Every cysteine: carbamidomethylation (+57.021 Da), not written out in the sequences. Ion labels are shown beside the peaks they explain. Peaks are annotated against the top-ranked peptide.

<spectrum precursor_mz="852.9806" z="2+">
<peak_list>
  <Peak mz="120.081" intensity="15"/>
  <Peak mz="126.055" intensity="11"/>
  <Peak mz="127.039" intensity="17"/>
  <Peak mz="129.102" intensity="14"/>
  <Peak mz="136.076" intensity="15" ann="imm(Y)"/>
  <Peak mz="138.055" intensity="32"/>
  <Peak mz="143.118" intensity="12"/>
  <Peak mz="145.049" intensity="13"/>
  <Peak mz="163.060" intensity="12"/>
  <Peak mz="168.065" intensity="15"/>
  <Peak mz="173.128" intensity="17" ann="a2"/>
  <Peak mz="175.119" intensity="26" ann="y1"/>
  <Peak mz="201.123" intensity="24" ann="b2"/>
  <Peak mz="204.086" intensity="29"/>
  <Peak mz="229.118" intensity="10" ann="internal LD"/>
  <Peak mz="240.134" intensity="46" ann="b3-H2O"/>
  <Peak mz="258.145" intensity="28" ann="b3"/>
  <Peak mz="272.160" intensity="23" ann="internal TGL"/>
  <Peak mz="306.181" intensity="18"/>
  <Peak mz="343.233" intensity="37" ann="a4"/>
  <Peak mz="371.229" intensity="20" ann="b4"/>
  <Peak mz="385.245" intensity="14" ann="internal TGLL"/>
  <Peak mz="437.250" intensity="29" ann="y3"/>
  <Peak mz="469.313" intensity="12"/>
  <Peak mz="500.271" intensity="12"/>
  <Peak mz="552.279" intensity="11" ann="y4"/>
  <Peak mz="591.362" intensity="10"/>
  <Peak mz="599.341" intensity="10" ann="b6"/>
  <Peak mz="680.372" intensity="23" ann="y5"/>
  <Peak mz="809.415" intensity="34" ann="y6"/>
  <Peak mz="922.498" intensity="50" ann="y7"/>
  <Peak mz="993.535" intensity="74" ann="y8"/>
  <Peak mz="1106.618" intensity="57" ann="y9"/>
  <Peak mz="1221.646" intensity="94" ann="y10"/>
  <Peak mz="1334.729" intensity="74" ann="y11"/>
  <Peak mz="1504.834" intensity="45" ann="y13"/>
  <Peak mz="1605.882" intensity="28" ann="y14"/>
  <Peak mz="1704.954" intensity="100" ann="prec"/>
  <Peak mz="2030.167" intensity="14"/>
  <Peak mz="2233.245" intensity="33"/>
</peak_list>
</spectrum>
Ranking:
  VTGLLDLALEKDYVR	likely
  LSGLLDLALEKDYVR	unlikely
Measured neutral mass: 1703.947 Da

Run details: Source organism: Mus musculus. Sample conditions: strain: NOD; material: pancreatic islets. Digestion protease: trypsin. MS instrument: timsTOF. Fragments with a clear isotope pattern were recalculated as singly charged ions.